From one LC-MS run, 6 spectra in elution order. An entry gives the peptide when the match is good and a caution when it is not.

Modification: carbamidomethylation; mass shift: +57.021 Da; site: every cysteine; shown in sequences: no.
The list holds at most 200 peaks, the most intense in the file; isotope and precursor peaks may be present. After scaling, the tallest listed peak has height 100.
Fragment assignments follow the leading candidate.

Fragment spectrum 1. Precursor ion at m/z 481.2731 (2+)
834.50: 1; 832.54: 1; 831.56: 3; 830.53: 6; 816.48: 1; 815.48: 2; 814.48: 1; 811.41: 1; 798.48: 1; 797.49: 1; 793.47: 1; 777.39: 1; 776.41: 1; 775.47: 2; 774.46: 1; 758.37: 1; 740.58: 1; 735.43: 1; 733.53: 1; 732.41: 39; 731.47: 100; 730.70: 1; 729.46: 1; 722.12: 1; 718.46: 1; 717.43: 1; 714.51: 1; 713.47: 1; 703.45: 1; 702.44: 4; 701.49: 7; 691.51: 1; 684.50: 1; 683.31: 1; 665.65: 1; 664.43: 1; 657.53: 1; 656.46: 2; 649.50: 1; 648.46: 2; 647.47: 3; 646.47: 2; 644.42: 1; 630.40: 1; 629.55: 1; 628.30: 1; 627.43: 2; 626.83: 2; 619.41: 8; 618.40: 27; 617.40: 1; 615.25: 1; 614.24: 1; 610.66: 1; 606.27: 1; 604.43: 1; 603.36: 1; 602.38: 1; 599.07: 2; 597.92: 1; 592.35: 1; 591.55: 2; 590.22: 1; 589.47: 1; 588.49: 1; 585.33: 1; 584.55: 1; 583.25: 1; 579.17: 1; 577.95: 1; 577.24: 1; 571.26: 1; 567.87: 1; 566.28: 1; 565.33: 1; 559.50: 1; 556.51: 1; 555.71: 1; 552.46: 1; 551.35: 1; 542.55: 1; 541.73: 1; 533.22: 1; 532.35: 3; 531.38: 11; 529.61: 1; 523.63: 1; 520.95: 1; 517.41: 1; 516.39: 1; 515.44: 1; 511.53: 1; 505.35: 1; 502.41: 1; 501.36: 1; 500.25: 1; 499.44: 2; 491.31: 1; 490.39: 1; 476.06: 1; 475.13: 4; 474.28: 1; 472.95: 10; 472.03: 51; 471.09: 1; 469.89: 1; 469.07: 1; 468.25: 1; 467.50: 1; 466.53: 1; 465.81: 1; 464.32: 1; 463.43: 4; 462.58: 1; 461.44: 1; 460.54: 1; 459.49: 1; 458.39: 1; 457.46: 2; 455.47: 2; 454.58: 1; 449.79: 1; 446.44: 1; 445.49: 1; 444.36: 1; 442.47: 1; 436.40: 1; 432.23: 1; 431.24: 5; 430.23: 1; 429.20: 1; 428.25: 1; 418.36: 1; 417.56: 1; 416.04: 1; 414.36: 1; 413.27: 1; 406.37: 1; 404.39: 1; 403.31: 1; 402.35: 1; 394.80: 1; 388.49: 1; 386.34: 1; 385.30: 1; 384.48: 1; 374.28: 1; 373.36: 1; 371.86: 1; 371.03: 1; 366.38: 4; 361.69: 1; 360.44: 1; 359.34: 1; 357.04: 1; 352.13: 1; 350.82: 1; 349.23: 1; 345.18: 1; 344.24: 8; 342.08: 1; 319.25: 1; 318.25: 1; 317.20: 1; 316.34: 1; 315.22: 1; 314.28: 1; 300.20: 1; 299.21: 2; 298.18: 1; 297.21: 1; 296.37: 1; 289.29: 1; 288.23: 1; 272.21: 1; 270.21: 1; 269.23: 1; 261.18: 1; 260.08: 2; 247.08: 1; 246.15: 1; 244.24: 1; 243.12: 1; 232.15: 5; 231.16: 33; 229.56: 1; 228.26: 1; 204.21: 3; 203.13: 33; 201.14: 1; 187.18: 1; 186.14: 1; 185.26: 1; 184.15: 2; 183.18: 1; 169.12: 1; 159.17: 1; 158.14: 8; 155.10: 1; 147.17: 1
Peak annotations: none
Putative IDs: unknown
Precursor neutral mass: 960.532 Da

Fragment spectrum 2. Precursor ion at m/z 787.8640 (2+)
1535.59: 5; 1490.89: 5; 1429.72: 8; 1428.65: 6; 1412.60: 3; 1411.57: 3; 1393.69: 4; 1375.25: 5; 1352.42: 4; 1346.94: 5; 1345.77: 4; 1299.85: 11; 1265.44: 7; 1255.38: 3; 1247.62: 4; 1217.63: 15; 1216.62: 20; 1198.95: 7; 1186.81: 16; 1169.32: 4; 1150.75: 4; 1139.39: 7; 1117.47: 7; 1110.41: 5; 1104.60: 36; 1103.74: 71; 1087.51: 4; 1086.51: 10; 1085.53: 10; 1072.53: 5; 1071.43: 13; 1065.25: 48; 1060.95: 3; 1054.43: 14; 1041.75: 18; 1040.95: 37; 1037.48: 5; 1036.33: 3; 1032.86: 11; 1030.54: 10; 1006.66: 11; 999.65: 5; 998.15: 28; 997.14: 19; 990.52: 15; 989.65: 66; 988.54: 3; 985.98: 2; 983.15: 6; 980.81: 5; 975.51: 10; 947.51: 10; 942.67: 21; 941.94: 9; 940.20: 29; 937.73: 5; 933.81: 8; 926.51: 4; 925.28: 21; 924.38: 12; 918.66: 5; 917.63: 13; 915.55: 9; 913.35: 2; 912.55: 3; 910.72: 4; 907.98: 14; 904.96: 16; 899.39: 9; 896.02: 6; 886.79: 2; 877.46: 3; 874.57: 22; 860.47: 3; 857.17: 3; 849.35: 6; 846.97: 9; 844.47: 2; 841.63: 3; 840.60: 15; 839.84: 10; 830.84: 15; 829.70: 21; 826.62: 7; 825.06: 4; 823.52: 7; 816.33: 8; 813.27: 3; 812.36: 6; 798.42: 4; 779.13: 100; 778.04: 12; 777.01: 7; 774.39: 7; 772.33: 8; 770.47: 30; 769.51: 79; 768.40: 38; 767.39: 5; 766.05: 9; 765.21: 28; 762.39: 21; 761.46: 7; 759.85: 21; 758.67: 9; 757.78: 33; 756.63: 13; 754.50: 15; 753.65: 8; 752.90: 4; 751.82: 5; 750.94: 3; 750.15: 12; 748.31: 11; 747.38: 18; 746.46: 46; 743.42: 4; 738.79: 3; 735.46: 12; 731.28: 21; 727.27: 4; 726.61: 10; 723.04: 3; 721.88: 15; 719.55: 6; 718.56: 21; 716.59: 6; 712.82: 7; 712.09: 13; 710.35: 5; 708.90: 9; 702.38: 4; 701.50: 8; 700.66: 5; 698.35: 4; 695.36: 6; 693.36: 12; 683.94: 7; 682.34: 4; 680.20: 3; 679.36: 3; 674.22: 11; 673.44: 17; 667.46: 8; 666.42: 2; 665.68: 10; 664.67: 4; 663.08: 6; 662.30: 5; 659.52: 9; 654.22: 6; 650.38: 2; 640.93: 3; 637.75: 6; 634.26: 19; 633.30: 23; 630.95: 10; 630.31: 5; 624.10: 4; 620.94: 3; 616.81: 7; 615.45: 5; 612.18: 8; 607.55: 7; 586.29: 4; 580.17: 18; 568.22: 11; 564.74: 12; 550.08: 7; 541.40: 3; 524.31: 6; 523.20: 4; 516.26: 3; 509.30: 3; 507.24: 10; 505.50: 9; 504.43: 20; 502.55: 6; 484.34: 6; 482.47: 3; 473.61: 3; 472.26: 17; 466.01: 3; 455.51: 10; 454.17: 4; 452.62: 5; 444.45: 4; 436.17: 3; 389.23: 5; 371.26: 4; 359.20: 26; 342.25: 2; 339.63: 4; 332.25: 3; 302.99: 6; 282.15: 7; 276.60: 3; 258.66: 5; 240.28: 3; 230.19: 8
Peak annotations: none
Putative IDs: no confident match
Precursor neutral mass: 1573.713 Da

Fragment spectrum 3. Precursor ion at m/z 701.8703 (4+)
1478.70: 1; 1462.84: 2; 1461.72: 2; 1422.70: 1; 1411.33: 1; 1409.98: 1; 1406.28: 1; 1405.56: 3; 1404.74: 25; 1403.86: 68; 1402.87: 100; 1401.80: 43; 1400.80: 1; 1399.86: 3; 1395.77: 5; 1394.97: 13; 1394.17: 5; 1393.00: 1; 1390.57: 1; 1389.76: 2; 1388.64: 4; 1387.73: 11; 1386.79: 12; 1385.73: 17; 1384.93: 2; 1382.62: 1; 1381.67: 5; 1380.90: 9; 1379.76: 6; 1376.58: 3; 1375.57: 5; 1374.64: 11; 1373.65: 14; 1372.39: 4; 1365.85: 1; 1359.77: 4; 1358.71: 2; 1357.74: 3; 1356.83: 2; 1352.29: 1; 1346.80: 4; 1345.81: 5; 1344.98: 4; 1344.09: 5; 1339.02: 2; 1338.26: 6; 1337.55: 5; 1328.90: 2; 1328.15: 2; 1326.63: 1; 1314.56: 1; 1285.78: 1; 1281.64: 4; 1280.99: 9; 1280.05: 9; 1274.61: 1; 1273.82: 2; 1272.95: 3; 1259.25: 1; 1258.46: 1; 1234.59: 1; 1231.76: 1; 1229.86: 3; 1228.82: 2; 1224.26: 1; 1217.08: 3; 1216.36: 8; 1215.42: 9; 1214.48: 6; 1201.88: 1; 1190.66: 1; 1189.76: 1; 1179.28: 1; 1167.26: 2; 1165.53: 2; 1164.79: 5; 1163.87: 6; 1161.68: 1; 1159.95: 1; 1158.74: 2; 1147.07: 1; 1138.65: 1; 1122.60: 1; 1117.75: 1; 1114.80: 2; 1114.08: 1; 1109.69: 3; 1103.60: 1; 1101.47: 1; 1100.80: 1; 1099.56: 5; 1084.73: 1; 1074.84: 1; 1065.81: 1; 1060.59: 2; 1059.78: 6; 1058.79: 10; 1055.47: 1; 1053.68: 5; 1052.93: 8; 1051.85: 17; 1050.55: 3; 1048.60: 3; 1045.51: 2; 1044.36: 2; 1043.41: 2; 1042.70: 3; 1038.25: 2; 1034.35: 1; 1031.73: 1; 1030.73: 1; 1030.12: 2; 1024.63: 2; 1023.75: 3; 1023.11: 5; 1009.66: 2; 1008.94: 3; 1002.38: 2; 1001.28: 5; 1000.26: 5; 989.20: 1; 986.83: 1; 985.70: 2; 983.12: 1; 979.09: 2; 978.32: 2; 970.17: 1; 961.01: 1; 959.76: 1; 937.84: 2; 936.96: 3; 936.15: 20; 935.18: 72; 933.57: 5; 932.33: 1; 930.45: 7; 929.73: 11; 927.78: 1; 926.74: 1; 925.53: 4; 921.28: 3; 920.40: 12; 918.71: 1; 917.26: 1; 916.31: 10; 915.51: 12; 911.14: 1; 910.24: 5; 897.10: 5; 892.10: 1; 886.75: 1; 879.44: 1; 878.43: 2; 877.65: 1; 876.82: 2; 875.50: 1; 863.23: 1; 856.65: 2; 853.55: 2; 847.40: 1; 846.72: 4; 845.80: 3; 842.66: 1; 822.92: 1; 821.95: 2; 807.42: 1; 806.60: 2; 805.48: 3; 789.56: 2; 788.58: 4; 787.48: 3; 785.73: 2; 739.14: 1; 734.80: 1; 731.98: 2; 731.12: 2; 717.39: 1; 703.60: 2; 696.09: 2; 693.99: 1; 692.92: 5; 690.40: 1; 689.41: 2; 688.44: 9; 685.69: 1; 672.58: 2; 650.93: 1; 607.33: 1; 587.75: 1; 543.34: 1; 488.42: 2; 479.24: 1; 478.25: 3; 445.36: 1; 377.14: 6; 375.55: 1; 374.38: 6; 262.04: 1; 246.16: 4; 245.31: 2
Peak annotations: none
Putative IDs: none found
Precursor neutral mass: 2803.452 Da

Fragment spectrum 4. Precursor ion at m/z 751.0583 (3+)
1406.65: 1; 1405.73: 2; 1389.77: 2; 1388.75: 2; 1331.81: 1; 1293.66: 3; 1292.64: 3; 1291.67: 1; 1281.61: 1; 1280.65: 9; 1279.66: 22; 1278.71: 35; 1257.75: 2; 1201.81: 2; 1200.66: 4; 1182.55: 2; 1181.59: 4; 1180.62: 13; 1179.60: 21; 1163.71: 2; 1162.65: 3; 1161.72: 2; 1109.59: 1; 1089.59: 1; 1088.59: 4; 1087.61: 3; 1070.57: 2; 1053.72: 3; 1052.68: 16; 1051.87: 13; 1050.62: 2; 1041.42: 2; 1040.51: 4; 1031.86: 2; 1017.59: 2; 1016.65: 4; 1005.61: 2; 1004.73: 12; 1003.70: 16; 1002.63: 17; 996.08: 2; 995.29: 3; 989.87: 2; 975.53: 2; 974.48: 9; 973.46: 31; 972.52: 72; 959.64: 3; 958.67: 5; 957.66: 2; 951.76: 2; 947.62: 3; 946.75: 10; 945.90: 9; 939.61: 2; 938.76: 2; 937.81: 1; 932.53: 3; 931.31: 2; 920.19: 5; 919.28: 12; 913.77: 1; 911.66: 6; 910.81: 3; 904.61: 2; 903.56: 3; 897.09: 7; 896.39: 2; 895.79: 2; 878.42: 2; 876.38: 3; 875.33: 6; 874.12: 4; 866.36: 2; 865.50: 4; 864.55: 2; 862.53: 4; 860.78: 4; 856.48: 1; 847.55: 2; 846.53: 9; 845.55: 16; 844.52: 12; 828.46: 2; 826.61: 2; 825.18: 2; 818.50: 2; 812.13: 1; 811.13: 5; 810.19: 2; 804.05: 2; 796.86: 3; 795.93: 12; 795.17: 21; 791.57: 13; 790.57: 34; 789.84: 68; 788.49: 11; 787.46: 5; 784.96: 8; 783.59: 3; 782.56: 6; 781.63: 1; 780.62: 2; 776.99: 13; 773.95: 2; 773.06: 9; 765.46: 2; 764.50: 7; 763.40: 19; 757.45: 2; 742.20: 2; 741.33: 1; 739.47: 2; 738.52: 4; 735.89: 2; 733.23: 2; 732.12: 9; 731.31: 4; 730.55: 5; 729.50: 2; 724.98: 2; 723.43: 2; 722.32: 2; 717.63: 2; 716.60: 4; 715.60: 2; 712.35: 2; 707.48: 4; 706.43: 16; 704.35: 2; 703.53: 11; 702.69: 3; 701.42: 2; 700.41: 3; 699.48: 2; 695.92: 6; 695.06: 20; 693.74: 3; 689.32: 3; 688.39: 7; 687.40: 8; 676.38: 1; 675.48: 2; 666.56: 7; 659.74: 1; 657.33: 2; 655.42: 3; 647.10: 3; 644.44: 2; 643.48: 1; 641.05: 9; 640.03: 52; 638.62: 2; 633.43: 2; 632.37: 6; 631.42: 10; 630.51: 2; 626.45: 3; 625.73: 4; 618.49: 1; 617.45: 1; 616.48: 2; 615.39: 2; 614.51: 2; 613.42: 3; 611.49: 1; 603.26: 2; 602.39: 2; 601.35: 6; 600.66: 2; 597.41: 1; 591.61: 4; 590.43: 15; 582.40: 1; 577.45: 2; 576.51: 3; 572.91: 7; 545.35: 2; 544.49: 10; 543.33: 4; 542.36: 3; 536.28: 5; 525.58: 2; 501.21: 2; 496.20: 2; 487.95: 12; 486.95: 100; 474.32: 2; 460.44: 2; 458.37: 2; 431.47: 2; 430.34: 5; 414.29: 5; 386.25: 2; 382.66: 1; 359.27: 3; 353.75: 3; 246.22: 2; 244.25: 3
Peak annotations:
496.20,y4
544.49,b12^2
695.06,b15^2
706.43,y6
707.48,y6 13C
732.12,y14^2
763.40,y7
764.50,y7 13C
773.06,b17^2
788.49,b9
844.52,y8-H2O
845.55,y17^2 or y8-NH3
862.53,y8
903.56,b10
904.61,b10 13C
919.28,y9
920.19,y9 13C
1002.63,y21^2
1050.62,y10
1051.87,y22^2
1087.61,b12
1200.66,b13
1201.81,b13 13C
1388.75,b15
Putative IDs:
1. FVVGASAGVDPSIMGVGPIFSSR selected as M+1 (confidence 0.90)
Modified residues: none; Cleavages seen: 11 of 22; Precursor neutral mass: 2250.153 Da (M+1 peak)

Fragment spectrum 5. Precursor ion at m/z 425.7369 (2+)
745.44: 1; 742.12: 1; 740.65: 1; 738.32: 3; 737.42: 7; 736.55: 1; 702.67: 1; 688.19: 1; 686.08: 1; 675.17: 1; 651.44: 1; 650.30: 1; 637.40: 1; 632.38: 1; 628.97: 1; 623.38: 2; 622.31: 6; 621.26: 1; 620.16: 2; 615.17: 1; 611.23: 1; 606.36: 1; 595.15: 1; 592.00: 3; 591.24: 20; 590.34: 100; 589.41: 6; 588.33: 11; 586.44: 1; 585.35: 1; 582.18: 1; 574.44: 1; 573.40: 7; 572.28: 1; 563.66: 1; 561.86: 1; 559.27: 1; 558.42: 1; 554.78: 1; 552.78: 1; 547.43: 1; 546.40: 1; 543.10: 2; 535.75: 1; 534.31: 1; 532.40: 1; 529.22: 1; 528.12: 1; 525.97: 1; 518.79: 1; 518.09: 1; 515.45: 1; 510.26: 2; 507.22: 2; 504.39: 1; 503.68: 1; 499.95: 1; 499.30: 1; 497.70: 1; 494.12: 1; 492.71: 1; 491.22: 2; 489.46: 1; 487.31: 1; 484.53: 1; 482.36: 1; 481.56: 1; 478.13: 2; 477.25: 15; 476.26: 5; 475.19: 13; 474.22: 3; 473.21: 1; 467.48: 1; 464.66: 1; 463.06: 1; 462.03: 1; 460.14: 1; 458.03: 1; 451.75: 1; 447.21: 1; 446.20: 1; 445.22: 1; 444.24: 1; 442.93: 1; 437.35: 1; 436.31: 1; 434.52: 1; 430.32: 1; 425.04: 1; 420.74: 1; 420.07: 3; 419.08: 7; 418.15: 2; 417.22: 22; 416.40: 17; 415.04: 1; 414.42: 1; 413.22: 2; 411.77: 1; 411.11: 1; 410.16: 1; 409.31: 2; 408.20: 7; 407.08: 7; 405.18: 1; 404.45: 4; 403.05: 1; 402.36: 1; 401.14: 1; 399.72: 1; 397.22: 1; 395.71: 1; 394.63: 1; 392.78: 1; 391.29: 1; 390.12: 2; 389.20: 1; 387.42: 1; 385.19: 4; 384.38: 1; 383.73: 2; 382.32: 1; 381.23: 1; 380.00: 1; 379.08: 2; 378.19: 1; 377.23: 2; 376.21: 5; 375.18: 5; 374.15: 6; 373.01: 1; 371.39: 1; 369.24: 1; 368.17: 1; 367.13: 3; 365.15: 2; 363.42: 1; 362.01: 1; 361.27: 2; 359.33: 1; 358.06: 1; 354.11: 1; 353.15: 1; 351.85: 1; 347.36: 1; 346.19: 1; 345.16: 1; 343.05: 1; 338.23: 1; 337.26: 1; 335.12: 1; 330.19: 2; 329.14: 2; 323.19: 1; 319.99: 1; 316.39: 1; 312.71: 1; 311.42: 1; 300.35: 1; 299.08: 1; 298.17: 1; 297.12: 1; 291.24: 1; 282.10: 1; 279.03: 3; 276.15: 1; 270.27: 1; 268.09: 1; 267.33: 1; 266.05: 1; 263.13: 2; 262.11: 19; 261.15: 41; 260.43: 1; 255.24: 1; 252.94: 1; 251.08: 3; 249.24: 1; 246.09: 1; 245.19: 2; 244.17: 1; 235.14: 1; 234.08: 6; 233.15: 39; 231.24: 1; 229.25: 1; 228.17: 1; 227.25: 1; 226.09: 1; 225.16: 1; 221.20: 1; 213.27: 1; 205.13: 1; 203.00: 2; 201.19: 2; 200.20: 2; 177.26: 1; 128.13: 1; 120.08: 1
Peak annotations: none
Putative IDs: not identified
Precursor neutral mass: 849.459 Da

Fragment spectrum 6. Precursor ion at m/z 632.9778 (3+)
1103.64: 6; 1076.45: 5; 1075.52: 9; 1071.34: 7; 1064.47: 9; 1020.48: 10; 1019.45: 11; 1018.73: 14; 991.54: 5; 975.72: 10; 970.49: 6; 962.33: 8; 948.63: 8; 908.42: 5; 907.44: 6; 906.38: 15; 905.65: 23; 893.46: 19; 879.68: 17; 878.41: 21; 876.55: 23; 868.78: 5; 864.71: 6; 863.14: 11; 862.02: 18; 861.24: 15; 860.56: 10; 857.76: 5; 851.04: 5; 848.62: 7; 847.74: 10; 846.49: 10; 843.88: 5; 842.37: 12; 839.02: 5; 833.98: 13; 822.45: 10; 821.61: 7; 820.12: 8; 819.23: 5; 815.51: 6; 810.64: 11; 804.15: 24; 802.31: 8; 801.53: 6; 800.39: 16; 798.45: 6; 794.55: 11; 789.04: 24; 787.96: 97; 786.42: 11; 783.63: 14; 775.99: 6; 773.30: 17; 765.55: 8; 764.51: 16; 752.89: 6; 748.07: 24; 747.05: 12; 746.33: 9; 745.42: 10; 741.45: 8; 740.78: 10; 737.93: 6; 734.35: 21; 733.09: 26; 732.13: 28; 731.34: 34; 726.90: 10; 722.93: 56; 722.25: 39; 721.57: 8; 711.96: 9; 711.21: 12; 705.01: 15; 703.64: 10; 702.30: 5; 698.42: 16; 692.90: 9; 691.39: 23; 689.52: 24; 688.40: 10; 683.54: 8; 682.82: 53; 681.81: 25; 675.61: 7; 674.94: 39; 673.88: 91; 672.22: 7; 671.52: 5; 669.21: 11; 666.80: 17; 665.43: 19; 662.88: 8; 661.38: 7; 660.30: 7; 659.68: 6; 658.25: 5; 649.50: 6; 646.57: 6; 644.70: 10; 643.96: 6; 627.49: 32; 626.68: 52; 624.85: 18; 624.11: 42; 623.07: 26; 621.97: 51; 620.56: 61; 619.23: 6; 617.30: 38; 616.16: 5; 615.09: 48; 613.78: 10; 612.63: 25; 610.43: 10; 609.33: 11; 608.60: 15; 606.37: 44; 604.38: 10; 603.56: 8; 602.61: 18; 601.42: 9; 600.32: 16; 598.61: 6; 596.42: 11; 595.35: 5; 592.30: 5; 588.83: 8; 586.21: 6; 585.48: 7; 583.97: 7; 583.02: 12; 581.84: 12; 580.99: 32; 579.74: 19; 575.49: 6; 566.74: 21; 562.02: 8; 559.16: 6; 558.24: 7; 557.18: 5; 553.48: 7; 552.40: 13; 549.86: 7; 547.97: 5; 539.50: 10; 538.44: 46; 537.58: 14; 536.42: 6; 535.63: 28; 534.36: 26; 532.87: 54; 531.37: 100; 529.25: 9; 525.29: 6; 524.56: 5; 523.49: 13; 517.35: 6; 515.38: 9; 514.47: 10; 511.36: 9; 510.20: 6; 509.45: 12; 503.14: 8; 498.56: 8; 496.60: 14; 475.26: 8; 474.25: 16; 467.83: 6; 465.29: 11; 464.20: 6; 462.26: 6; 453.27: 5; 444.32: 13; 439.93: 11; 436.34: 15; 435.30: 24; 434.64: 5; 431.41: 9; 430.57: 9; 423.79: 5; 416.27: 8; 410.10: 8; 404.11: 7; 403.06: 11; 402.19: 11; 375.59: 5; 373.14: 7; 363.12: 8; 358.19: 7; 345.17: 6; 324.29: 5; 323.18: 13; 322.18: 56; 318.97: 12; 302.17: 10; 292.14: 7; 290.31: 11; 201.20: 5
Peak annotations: none
Putative IDs: unknown
Precursor neutral mass: 1895.912 Da

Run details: Sample source (organism): Eubacterium limosum. Sample details: strain: ATCC 8486; material: cells; medium: defined medium with 50 mM proline betaine; treatment: growth substrate proline betaine. Digestion of the proteins employed trypsin. Tandem mass spectra were obtained on Orbitrap Fusion. Low-resolution MS/MS; allow 0.5 m/z on fragment masses.